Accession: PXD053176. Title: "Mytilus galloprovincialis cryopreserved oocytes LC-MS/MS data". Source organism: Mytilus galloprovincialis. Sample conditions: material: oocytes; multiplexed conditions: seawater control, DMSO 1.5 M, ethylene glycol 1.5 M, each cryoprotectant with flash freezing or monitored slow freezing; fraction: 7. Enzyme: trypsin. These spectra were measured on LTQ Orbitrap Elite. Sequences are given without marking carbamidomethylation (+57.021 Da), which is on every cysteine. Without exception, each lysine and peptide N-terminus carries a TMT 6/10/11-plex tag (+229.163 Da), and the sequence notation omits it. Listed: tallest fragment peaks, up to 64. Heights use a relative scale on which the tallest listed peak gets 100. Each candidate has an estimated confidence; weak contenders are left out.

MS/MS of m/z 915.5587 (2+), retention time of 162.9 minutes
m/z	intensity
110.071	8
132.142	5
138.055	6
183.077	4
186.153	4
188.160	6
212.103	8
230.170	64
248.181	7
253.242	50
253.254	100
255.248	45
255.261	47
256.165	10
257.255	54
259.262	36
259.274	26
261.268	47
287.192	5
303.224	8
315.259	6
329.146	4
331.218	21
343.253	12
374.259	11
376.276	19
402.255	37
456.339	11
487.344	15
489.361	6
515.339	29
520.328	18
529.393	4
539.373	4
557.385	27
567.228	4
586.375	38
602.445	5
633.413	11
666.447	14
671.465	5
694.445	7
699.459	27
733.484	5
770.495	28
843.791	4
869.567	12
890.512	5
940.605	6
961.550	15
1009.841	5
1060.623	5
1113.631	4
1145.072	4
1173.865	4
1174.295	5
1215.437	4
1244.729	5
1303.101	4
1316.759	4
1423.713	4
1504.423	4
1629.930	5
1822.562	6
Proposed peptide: TAIALAVAQELGSK
ID confidence: almost certain
PTMs: only the fixed ones
Molecular formula: C76[13C]8H146N18[15N]2O24
Mass error: +0.0 ppm
Share of listed intensity explained: 39%
Backbone bonds with an ion: 11 of 13
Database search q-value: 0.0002
Organism: Mytilus galloprovincialis
Order taken from the database: Q9-E10, G12-S13
Annotated peaks:
- 376.276: y1
- 520.328: y3
- 633.413: y4
- 890.512: y6
- 961.550: y7
- 1060.623: y8
- 1244.729: y10
- 331.218: b1
- 402.255: b2
- 515.339: b3
- 586.375: b4
- 699.459: b5
- 770.495: b6
- 869.567: b7
- 940.605: b8
- 303.224: a1
- 374.259: a2
- 487.344: a3
- 671.465: a5
- 256.165: internal AIA
- 329.146: internal AQE
- 230.170: whole tag